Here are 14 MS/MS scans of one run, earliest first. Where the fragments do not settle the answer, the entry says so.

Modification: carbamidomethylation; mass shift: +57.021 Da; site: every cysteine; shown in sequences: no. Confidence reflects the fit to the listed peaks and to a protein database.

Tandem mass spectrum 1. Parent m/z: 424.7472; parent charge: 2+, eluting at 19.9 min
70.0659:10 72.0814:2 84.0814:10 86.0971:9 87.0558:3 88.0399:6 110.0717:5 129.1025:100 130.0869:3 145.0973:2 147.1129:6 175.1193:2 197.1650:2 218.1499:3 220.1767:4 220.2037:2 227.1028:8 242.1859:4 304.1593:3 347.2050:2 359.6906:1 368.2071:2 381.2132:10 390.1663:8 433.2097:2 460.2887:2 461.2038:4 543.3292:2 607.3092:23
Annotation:
- y1 +K, 147.1129
- y2 +A, 218.1499
- y3 +Y, 381.2132
- y5 +PE, 607.3092
- y5++, 304.1593
- y6++ +K, 368.2071
- b2 +LK, 242.1859
- y1-H2O, 129.1025
- y1-NH3, 130.0869
- y6-NH3++, 359.6906
- internal PEY, 390.1663
- internal PEYA, 461.2038
- imm P, 70.0659
- imm K-NH3, 84.0814
- imm L/I, 86.0971
Proposed peptides:
  LKPEYAK [0.90]
Measured neutral mass: 847.480 Da

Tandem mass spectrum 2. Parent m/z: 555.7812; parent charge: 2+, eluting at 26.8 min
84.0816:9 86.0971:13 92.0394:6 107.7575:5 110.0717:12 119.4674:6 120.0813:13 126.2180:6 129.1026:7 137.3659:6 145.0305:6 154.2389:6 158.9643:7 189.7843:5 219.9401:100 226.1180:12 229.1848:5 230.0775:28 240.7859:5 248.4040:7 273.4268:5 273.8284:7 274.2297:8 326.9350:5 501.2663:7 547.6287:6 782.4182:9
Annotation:
- y6, 782.4182
- b2 +DN, 230.0775
- y1-H2O, 129.1026
- imm K-NH3, 84.0816
- imm L/I, 86.0971
- imm H, 110.0717
Proposed peptides:
  DNVLQEHQK [0.65]
Measured neutral mass: 1109.548 Da

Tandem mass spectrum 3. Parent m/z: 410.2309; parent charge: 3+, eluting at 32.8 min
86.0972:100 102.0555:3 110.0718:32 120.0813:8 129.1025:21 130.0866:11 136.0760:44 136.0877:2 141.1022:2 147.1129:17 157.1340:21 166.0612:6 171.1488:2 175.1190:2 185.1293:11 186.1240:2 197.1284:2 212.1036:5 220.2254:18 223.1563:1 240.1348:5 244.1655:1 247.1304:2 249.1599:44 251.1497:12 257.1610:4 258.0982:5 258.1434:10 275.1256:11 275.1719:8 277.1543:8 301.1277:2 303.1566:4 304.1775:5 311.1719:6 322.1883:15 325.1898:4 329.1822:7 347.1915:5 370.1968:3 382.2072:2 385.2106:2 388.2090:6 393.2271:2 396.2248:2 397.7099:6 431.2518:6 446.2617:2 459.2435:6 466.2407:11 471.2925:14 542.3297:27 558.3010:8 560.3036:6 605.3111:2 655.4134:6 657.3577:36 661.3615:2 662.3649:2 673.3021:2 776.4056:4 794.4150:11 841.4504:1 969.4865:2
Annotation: no assignments
Proposed peptides: no confident match
Measured neutral mass: 1227.671 Da

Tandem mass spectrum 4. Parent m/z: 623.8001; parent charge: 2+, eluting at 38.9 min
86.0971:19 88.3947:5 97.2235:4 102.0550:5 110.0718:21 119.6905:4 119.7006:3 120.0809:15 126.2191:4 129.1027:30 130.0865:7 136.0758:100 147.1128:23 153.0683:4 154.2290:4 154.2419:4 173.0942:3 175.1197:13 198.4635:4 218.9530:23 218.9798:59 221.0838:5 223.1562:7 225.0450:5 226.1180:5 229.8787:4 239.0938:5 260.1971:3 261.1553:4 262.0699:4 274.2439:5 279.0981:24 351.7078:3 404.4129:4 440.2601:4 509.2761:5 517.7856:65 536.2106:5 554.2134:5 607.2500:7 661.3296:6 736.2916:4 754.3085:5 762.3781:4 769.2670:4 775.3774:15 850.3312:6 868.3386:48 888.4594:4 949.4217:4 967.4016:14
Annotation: no assignments
Proposed peptides: unidentified
Measured neutral mass: 1245.586 Da

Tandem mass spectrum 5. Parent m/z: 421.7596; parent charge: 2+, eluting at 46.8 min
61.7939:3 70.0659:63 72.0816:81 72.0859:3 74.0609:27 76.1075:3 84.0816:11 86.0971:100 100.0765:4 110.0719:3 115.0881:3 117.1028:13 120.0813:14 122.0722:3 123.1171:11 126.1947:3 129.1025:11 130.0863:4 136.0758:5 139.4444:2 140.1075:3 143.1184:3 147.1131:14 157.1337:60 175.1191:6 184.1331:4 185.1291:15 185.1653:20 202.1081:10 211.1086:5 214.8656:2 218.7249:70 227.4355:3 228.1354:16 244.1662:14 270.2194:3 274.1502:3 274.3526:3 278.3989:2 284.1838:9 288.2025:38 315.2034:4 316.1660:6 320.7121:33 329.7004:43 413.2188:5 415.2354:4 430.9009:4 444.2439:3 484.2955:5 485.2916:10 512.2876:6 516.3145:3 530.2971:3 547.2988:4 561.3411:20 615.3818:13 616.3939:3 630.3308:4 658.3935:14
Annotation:
- y1 +R, 175.1191
- y2 +L, 288.2025
- y4 +ID, 516.3145
- y5 +V, 615.3818
- b2 +VQ, 228.1354
- b2-NH3, 211.1086
- imm V, 72.0816
- imm L/I, 86.0971
Proposed peptides:
  VQVIDLR [0.35]
  NLVVELR [0.05]
Measured neutral mass: 841.505 Da

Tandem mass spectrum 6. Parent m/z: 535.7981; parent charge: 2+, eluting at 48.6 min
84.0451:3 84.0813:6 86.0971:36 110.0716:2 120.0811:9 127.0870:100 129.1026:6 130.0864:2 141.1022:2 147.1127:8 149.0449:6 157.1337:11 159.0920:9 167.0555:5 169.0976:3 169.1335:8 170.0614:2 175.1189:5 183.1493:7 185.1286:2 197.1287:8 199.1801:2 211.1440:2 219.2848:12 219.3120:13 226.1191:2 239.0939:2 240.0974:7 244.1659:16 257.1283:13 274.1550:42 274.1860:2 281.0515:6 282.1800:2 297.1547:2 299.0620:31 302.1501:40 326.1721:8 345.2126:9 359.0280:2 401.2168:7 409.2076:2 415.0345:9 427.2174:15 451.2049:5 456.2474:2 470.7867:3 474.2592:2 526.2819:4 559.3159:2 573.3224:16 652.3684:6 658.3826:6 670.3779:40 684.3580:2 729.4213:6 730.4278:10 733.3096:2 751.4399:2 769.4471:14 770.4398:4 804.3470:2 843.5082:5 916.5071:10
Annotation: no assignments
Proposed peptides: unidentified
Measured neutral mass: 1069.582 Da

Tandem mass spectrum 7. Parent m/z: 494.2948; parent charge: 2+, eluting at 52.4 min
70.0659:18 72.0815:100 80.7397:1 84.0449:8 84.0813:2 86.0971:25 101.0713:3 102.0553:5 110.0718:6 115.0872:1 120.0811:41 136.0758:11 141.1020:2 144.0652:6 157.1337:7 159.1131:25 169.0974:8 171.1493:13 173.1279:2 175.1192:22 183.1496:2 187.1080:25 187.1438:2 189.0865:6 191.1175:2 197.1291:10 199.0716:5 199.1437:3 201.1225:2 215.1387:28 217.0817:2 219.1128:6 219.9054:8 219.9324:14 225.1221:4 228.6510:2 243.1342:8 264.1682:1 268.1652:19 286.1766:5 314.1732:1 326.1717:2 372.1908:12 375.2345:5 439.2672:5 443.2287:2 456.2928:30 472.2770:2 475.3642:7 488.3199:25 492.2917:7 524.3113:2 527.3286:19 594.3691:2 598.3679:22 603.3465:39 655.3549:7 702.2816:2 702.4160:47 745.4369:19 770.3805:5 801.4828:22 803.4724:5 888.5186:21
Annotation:
- y1 +R, 175.1192
- y5, 603.3465
- y6 +V, 702.4160
- b2 +IT, 215.1387
- b3 +A, 286.1766
- b2-H2O, 197.1291
- b3-H2O, 268.1652
- a2, 187.1438
- imm V, 72.0815
- imm E-H2O, 84.0449
- imm L/I, 86.0971
- imm E, 102.0553
Proposed peptides:
  ITAVVSELR [0.50]
Measured neutral mass: 986.575 Da
Further peaks fit a co-eluting peptide: ELFAAPIAR [z=2] - b2 243.1342, y4 456.2928, y5 527.3286, y6 598.3679, y7 745.4369

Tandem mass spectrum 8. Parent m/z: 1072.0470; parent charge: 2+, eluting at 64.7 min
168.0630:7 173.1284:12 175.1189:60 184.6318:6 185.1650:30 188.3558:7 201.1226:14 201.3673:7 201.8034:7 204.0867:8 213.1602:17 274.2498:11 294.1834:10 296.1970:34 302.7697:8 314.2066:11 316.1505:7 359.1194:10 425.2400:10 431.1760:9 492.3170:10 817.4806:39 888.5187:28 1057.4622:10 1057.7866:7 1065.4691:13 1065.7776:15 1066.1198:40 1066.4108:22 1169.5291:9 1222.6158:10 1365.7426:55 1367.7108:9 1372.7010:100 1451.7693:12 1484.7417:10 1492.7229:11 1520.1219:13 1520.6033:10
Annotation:
- y2 +FK, 294.1834
- y4 +VV, 492.3170
- y7 +PVE, 817.4806
- y8 +A, 888.5187
- y12, 1372.7010
- b2 +VI, 213.1602
- b3 +T, 314.2066
- b3-H2O, 296.1970
- a2, 185.1650
- internal TVD, 316.1505
- internal DDQ, 359.1194
- internal PVEV, 425.2400
- internal TVDD, 431.1760
Proposed peptides:
  VITVDDQPEEEAPVEVVFK [0.90]
Measured neutral mass: 2142.079 Da

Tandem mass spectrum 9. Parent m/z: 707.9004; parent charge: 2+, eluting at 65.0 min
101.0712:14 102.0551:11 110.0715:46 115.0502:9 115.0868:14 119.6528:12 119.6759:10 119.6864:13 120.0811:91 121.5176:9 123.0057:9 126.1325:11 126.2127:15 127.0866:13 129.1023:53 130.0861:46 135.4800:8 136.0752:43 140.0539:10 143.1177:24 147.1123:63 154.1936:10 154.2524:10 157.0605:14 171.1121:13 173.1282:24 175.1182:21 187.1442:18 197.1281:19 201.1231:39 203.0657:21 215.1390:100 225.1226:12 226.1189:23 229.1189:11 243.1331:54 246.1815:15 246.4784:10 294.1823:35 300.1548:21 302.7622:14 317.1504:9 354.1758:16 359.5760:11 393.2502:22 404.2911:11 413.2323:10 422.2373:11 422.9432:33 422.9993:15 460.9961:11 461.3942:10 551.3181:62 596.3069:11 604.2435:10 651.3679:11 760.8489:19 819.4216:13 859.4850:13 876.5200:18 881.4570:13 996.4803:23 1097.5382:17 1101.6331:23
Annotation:
- y1 +K, 147.1123
- y2 +V, 246.1815
- y3 +F, 393.2502
- y7, 876.5200
- y9 +PQ, 1101.6331
- y9++, 551.3181
- b2 +EL, 243.1331
- y1-H2O, 129.1023
- y1-NH3, 130.0861
- b2-H2O, 225.1226
- a1, 102.0551
- a2, 215.1390
- internal PQQ, 354.1758
- internal PQQIE, 596.3069
- imm Q, 101.0712
- imm F, 120.0811
Proposed peptides:
  ELAPQQIELFVK [0.85]
Measured neutral mass: 1413.786 Da

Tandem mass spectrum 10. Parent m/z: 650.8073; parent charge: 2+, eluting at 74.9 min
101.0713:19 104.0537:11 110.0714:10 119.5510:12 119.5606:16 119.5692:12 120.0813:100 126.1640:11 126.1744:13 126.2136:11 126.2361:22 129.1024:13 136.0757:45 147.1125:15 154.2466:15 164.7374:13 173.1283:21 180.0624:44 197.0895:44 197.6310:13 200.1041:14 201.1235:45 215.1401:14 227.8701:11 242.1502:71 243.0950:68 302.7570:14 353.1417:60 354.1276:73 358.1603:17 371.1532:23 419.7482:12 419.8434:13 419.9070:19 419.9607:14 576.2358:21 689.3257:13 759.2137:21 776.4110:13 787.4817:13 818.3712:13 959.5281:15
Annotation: no assignments
Proposed peptides: unassigned
Measured neutral mass: 1299.600 Da

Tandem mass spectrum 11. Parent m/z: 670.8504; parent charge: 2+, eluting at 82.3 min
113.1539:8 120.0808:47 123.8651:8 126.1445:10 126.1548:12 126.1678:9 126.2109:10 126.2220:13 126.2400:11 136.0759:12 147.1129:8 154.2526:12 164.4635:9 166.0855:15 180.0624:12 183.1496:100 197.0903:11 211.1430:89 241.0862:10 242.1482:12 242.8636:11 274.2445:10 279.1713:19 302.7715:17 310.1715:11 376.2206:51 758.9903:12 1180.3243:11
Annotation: no assignments
Proposed peptides: unassigned
Measured neutral mass: 1339.686 Da

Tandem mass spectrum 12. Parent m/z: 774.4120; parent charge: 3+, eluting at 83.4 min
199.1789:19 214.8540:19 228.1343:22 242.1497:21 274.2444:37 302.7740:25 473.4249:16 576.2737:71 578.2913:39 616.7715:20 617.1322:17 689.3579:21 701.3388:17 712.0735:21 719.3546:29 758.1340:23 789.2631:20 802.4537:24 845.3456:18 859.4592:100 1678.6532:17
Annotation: no assignments
Proposed peptides: unidentified
Measured neutral mass: 2320.214 Da

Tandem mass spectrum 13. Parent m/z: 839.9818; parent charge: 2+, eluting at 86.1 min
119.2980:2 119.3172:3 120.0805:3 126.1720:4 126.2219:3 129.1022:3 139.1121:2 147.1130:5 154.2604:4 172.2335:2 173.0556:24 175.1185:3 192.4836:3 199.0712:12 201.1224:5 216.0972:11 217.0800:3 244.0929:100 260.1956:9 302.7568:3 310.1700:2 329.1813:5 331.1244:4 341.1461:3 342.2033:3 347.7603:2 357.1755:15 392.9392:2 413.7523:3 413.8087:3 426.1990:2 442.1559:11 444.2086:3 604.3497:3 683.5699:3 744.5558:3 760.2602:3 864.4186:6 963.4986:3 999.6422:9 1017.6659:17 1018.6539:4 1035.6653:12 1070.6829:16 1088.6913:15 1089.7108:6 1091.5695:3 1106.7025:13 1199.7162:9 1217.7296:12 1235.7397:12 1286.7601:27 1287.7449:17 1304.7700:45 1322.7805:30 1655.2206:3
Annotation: no assignments
Proposed peptides: unassigned
Measured neutral mass: 1677.949 Da

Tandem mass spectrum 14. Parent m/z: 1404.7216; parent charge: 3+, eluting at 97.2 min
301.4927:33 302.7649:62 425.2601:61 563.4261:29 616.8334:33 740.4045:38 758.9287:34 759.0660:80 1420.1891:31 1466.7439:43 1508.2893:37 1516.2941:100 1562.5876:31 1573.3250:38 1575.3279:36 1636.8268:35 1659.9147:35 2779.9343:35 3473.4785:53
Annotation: no assignments
Proposed peptides: unknown
Measured neutral mass: 4211.143 Da

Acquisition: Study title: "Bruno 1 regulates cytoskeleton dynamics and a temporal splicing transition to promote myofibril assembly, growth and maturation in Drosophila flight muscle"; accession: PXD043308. The sample under study is from Drosophila melanogaster. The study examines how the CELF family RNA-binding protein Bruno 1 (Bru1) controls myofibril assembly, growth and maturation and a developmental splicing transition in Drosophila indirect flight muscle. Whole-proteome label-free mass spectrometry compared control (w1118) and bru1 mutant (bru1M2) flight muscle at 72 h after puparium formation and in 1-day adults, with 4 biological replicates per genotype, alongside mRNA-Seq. Conditions of this sample: material: flight muscle. Enzymatic digestion was performed using trypsin. The spectra come from Q Exactive HF, and fragmentation was by HCD.